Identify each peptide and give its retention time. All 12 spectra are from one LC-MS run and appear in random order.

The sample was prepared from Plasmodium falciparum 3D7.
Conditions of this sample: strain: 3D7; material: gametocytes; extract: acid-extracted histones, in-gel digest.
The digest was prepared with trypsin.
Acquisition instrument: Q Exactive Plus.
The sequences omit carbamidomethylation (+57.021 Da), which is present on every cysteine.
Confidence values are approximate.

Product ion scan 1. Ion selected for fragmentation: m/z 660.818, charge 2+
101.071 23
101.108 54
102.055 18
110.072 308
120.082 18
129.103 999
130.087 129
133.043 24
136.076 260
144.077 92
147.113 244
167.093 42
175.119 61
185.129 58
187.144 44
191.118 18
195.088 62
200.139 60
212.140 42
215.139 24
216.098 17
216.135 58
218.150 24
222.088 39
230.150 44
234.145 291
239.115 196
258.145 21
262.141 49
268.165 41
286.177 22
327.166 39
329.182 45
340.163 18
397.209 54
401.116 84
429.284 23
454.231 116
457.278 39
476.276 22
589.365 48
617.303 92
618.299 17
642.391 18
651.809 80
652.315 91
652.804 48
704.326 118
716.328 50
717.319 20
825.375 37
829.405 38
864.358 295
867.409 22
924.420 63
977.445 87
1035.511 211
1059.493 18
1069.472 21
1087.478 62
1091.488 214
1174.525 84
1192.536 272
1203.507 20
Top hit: KTNICSYGYSK, secure
Assignments:
- 101.108: a1
- 129.103: y1-H2O
- 130.087: y1-NH3
- 133.043: imm. C(cam)
- 136.076: imm. Y
- 147.113: y1
- 212.140: b2-H2O
- 216.098: TN internal
- 216.135: y2-H2O
- 230.150: b2
- 234.145: y2
- 327.166: b3-NH3
- 329.182: TNI internal
- 397.209: y3
- 429.284: a4
- 454.231: y4
- 457.278: b4
- 617.303: b5
- 651.809: p-H2O 2+
- 652.315: p-H2O 2+ iso1
- 864.358: y7
- 867.409: b7
- 924.420: b8
- 977.445: y8
- 1059.493: a9
- 1069.472: b9-H2O
- 1087.478: b9
- 1091.488: y9
- 1174.525: b10
- 1192.536: y10
Elution time: 10.4 minutes

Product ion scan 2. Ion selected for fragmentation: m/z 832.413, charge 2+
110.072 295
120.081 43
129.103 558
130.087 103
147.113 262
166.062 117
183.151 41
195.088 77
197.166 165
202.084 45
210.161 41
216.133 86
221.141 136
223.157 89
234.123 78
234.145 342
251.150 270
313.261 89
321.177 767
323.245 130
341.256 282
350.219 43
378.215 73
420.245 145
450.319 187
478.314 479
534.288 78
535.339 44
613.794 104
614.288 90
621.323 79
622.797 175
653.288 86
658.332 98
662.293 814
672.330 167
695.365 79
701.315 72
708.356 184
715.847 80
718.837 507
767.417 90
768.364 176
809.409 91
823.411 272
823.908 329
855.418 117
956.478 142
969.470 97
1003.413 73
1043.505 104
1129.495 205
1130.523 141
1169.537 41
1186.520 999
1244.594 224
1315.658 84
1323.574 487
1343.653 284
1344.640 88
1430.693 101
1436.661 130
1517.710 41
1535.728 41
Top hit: KVIHGCNFSSNVSSK, secure
Assignments:
- 110.072: imm. H
- 120.081: imm. F
- 129.103: y1-H2O
- 130.087: y1-NH3
- 147.113: y1
- 195.088: HG internal
- 202.084: SN internal
- 210.161: b2-H2O
- 216.133: y2-H2O
- 223.157: IH-CO internal
- 234.145: y2
- 251.150: IH internal
- 313.261: a3
- 321.177: y3
- 323.245: b3-H2O
- 341.256: b3
- 350.219: VIH internal
- 420.245: y4
- 450.319: a4
- 478.314: b4
- 534.288: y5
- 535.339: b5
- 613.794: b11-H2O 2+
- 614.288: b11-NH3 2+
- 621.323: y6
- 622.797: b11 2+
- 653.288: y12-H2O 2+
- 662.293: y12 2+
- 672.330: b12 2+
- 695.365: b6
- 708.356: y7
- 715.847: b13 2+
- 718.837: y13 2+
- 768.364: y14 2+
- 809.409: b7
- 823.411: p-H2O 2+
- 823.908: p-NH3 2+
- 855.418: y8
- 956.478: b8
- 969.470: y9
- 1043.505: b9
- 1129.495: y10
- 1186.520: y11
- 1244.594: b11
- 1315.658: a12
- 1323.574: y12
- 1343.653: b12
- 1430.693: b13
- 1436.661: y13
- 1517.710: b14
- 1535.728: y14
Elution time: 9.0 minutes

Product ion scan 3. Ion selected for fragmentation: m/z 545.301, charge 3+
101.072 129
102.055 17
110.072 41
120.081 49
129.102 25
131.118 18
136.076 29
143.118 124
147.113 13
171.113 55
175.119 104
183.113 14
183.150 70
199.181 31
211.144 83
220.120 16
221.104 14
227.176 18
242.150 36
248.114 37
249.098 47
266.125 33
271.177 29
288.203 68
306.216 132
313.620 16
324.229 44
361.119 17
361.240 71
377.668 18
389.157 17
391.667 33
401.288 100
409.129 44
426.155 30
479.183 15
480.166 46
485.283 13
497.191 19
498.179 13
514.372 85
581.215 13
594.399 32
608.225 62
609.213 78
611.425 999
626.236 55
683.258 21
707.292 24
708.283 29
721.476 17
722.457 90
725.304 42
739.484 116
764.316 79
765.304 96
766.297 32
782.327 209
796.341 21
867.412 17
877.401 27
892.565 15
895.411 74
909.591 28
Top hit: QHCAEVGLQPLILR, secure
Assignments:
- 101.072: a1
- 102.055: imm. E
- 110.072: imm. H
- 143.118: GL-CO internal
- 171.113: GL internal
- 175.119: y1
- 183.150: PL-CO internal
- 199.181: LI-CO internal
- 211.144: PL internal
- 227.176: LI internal
- 242.150: LQ internal
- 248.114: b2-H2O
- 249.098: b4 2+
- 266.125: b2
- 271.177: y2-NH3
- 288.203: y2
- 306.216: y5 2+
- 313.620: b5 2+
- 324.229: PLI internal
- 361.119: CAE internal
- 391.667: b7 2+
- 401.288: y3
- 409.129: b3-NH3
- 426.155: b3
- 479.183: b4-H2O
- 480.166: b4-NH3
- 497.191: b4
- 498.179: HCAE internal
- 514.372: y4
- 594.399: y5-NH3
- 608.225: b5-H2O
- 609.213: b5-NH3
- 611.425: y5
- 626.236: b5
- 707.292: b6-H2O
- 708.283: b6-NH3
- 722.457: y6-NH3
- 725.304: b6
- 739.484: y6
- 764.316: b7-H2O
- 765.304: b7-NH3
- 782.327: b7
- 867.412: a8
- 877.401: b8-H2O
- 892.565: y8-NH3
- 895.411: b8
- 909.591: y8
Elution time: 20.1 minutes

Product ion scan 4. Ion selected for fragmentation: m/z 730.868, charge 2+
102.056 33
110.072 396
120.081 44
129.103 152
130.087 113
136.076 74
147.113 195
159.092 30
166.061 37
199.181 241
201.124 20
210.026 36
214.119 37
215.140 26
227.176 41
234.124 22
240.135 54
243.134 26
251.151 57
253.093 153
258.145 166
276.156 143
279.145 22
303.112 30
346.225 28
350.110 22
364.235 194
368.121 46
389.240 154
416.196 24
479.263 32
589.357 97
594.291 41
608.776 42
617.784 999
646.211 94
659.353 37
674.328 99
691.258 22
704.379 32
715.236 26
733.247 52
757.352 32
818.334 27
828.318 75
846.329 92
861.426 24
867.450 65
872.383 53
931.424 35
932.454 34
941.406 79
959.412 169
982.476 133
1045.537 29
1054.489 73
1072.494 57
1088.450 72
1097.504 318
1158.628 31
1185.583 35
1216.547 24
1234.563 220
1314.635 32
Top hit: IIHDDYDSILEK, secure
Assignments:
- 102.056: imm. E
- 110.072: imm. H
- 129.103: y1-H2O
- 130.087: y1-NH3
- 136.076: imm. Y
- 147.113: y1
- 199.181: a2
- 201.124: SI internal
- 215.140: LE-CO internal
- 227.176: b2
- 243.134: LE internal
- 251.151: IH internal
- 253.093: HD internal
- 258.145: y2-H2O
- 276.156: y2
- 346.225: b3-H2O
- 364.235: b3
- 368.121: HDD internal
- 389.240: y3
- 479.263: b4
- 589.357: y5
- 594.291: b5
- 608.776: y10-H2O 2+
- 617.784: y10 2+
- 674.328: y11 2+
- 704.379: y6
- 757.352: b6
- 867.450: y7
- 872.383: b7
- 931.424: a8
- 941.406: b8-H2O
- 959.412: b8
- 982.476: y8
- 1054.489: b9-H2O
- 1072.494: b9
- 1097.504: y9
- 1185.583: b10
- 1216.547: y10-H2O
- 1234.563: y10
- 1314.635: b11
Elution time: 17.8 minutes

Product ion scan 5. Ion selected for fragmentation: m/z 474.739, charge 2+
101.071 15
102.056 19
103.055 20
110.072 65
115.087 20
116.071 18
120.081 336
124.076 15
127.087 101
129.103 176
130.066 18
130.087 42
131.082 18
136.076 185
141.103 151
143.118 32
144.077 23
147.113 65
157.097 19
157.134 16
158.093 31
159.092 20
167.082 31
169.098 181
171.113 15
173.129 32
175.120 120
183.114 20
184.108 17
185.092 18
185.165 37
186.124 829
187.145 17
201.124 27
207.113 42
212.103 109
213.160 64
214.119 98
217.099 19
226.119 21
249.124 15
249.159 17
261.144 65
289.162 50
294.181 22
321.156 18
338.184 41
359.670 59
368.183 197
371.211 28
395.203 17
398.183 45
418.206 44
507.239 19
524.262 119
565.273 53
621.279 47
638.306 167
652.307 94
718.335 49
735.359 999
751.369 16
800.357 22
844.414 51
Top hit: NVPNWYR, secure
Assignments:
- 136.076: imm. Y
- 158.093: y1-NH3
- 159.092: imm. W
- 175.120: y1
- 184.108: PN-CO internal
- 186.124: a2
- 212.103: PN internal
- 214.119: b2
- 321.156: y2-NH3
- 338.184: y2
- 359.670: y5-NH3 2+
- 368.183: y5 2+
- 398.183: PNW internal
- 507.239: y3-NH3
- 524.262: y3
- 621.279: y4-NH3
- 638.306: y4
- 718.335: y5-NH3
- 735.359: y5
Elution time: 15.9 minutes

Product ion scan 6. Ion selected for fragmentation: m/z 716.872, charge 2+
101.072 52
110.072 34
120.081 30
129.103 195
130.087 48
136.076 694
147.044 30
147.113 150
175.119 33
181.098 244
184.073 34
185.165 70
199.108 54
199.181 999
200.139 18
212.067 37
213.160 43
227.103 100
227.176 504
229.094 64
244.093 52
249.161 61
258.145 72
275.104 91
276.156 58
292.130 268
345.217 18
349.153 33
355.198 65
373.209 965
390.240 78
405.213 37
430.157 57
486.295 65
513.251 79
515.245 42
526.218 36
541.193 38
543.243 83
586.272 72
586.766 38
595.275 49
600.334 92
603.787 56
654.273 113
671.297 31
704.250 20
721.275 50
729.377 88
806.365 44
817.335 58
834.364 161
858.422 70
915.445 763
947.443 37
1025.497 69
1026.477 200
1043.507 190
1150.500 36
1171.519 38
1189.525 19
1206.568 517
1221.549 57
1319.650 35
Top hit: IIYQGEENIPEK, secure
Assignments:
- 101.072: imm. Q
- 129.103: y1-H2O
- 130.087: y1-NH3
- 136.076: imm. Y
- 147.113: y1
- 199.108: PE-CO internal
- 199.181: a2
- 227.103: PE internal
- 227.176: b2
- 244.093: EN internal
- 258.145: y2-H2O
- 276.156: y2
- 292.130: YQ internal
- 349.153: YQG internal
- 355.198: y3-H2O
- 373.209: y3
- 390.240: b3
- 405.213: IYQ internal
- 430.157: GEEN internal
- 486.295: y4
- 513.251: y9-H2O 2+
- 595.275: y10-NH3 2+
- 600.334: y5
- 603.787: y10 2+
- 729.377: y6
- 858.422: y7
- 915.445: y8
- 947.443: b8
- 1025.497: y9-H2O
- 1026.477: y9-NH3
- 1043.507: y9
- 1206.568: y10
- 1319.650: y11
Elution time: 16.0 minutes

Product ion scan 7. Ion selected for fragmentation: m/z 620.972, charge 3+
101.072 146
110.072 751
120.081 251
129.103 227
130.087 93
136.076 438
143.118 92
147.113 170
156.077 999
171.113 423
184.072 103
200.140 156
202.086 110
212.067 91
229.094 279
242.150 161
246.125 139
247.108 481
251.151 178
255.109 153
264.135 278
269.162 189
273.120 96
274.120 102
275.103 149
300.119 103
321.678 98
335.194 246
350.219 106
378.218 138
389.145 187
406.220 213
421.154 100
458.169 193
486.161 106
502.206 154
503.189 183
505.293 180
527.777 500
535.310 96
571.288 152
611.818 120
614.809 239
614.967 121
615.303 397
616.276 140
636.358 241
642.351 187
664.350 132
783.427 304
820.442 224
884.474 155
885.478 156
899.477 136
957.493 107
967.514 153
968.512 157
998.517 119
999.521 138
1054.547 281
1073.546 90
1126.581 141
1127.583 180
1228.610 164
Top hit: QYNNISSPSDLHVHLH, secure
Assignments:
- 101.072: a1
- 110.072: imm. H
- 136.076: imm. Y
- 156.077: y1
- 229.094: NN internal
- 251.151: y2-H2O
- 264.135: a2
- 269.162: y2
- 274.120: b2-H2O
- 275.103: b2-NH3
- 300.119: PSD internal
- 321.678: y5 2+
- 350.219: LHV internal
- 378.218: y6 2+
- 389.145: b3-NH3
- 406.220: y3
- 502.206: b4-H2O
- 503.189: b4-NH3
- 505.293: y4
- 527.777: y9 2+
- 571.288: y10 2+
- 614.809: y11 2+
- 614.967: p-H2O 3+
- 615.303: p-NH3 3+
- 616.276: b5-NH3
- 642.351: y5
- 957.493: y8
- 1054.547: y9
- 1228.610: y11
Elution time: 16.3 minutes

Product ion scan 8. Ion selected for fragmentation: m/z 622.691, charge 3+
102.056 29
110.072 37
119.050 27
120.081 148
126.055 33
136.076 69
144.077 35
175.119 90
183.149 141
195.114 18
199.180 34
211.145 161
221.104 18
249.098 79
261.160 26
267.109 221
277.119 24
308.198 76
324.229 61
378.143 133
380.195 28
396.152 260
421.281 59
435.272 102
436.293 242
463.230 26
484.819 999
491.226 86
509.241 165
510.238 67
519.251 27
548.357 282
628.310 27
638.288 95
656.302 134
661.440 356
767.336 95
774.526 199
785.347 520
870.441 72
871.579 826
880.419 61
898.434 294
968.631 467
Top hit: EHELFEIPPLIIFLR, secure
Assignments:
- 102.056: a1
- 110.072: imm. H
- 120.081: imm. F
- 175.119: y1
- 183.149: IP-CO internal
- 195.114: PP internal
- 211.145: IP internal
- 249.098: b2-H2O
- 261.160: LF internal
- 267.109: b2
- 277.119: FE internal
- 308.198: IPP internal
- 324.229: PLI internal
- 378.143: b3-H2O
- 380.195: HEL internal
- 396.152: b3
- 421.281: IPPL internal
- 435.272: y3
- 436.293: y7 2+
- 484.819: y8 2+
- 491.226: b4-H2O
- 509.241: b4
- 548.357: y4
- 628.310: a5
- 656.302: b5
- 661.440: y5
- 767.336: b6-H2O
- 774.526: y6
- 785.347: b6
- 870.441: a7
- 871.579: y7
- 880.419: b7-H2O
- 898.434: b7
- 968.631: y8
Elution time: 23.3 minutes

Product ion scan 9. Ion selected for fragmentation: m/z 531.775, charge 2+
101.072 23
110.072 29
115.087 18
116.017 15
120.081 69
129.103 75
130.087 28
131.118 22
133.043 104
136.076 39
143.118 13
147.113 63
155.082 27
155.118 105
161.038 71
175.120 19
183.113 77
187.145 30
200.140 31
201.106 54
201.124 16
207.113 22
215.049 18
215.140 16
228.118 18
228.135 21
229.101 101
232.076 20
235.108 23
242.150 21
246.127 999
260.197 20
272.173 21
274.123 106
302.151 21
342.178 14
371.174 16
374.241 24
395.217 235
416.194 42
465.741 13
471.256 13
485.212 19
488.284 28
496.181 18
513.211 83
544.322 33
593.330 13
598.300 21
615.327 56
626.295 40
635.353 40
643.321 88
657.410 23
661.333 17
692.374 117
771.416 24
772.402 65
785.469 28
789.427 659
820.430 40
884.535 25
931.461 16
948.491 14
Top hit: CLPGFNNIK, secure
Assignments:
- 120.081: imm. F
- 129.103: y1-H2O
- 130.087: y1-NH3
- 133.043: a1
- 147.113: y1
- 155.082: PG internal
- 200.140: NI-CO internal
- 228.135: NI internal
- 246.127: a2
- 260.197: y2
- 274.123: b2
- 302.151: PGF internal
- 342.178: NNI internal
- 371.174: b3
- 374.241: y3
- 395.217: y7 2+
- 416.194: PGFN internal
- 471.256: y4-NH3
- 488.284: y4
- 635.353: y5
- 643.321: PGFNNI internal
- 692.374: y6
- 772.402: y7-NH3
- 789.427: y7
Elution time: 18.5 minutes

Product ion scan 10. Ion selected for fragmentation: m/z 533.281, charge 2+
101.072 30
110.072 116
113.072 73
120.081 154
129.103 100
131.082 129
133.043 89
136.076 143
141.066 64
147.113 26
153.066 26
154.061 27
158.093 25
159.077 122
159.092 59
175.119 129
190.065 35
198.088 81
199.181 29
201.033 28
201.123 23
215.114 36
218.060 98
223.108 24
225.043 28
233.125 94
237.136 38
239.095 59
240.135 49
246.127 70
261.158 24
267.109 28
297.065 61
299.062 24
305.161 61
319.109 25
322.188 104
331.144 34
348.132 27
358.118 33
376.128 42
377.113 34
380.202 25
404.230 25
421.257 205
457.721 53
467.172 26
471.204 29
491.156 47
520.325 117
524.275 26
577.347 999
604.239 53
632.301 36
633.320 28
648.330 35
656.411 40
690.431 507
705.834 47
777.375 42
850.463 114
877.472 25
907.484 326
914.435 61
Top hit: GTGCLGVVFR, secure
Assignments:
- 120.081: imm. F
- 131.082: a2
- 133.043: imm. C(cam)
- 141.066: b2-H2O
- 158.093: y1-NH3
- 159.077: b2
- 175.119: y1
- 190.065: GC-CO internal
- 198.088: b3-H2O
- 218.060: GC internal
- 305.161: y2-NH3
- 319.109: TGC internal
- 322.188: y2
- 331.144: GCL internal
- 348.132: a4
- 358.118: b4-H2O
- 376.128: b4
- 404.230: y3-NH3
- 421.257: y3
- 471.204: b5-H2O
- 520.325: y4
- 524.275: p-H2O 2+
- 577.347: y5
- 690.431: y6
- 850.463: y7
- 907.484: y8
Elution time: 19.6 minutes

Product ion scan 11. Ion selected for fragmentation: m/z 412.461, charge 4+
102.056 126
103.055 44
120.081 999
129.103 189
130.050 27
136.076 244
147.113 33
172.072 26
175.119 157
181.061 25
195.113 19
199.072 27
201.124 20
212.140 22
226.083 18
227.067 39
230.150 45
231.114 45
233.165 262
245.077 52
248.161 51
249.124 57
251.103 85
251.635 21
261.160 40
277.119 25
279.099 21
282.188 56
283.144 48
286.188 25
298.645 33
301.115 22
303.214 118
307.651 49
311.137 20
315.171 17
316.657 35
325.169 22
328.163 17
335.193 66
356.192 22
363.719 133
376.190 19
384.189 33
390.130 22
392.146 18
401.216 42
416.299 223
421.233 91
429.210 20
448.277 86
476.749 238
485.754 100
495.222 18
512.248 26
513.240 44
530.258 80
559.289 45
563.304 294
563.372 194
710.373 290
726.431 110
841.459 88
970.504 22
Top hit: TKGNEFEDYFLKR, secure
Assignments:
- 102.056: imm. E
- 120.081: imm. F
- 136.076: imm. Y
- 172.072: GN internal
- 175.119: y1
- 212.140: b2-H2O
- 227.067: ED-H2O internal
- 230.150: b2
- 233.165: FL-CO internal
- 245.077: ED internal
- 249.124: EF-CO internal
- 251.103: DY-CO internal
- 261.160: FL internal
- 277.119: EF internal
- 279.099: DY internal
- 282.188: y4 2+
- 283.144: YF-CO internal
- 286.188: y2-NH3
- 301.115: GNE internal
- 303.214: y2
- 311.137: YF internal
- 363.719: y5 2+
- 384.189: b4-NH3
- 392.146: FED internal
- 401.216: b4
- 416.299: y3
- 421.233: y6 2+
- 429.210: KGNE internal
- 476.749: y7-H2O 2+
- 485.754: y7 2+
- 512.248: b5-H2O
- 530.258: b5
- 559.289: y8 2+
- 563.372: y4
- 726.431: y5
- 841.459: y6
- 970.504: y7
Elution time: 18.6 minutes

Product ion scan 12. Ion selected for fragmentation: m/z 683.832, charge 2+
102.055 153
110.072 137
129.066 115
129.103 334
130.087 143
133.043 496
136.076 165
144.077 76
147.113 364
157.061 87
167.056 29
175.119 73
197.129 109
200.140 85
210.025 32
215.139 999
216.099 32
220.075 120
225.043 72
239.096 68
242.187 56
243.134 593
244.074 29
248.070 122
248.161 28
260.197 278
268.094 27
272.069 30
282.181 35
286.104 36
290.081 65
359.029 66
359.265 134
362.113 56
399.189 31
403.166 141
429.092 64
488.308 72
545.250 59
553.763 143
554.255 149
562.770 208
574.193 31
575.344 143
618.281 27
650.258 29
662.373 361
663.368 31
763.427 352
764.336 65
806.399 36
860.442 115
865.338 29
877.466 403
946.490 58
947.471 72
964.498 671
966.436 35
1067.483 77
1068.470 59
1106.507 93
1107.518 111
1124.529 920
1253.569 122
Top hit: LECSNTSSEVLK, secure
Assignments:
- 102.055: imm. E
- 129.103: y1-H2O
- 130.087: y1-NH3
- 133.043: imm. C(cam)
- 147.113: y1
- 215.139: a2
- 216.099: NT internal
- 220.075: CS-CO internal
- 242.187: y2-H2O
- 243.134: b2
- 248.070: CS internal
- 260.197: y2
- 272.069: EC-H2O internal
- 290.081: EC internal
- 359.265: y3
- 362.113: CSN internal
- 403.166: b3
- 488.308: y4
- 553.763: y10-H2O 2+
- 554.255: y10-NH3 2+
- 562.770: y10 2+
- 575.344: y5
- 618.281: y11-H2O 2+
- 662.373: y6
- 763.427: y7
- 860.442: y8-NH3
- 877.466: y8
- 946.490: y9-H2O
- 947.471: y9-NH3
- 964.498: y9
- 1106.507: y10-H2O
- 1107.518: y10-H2O iso1
- 1124.529: y10
- 1253.569: y11
Elution time: 12.9 minutes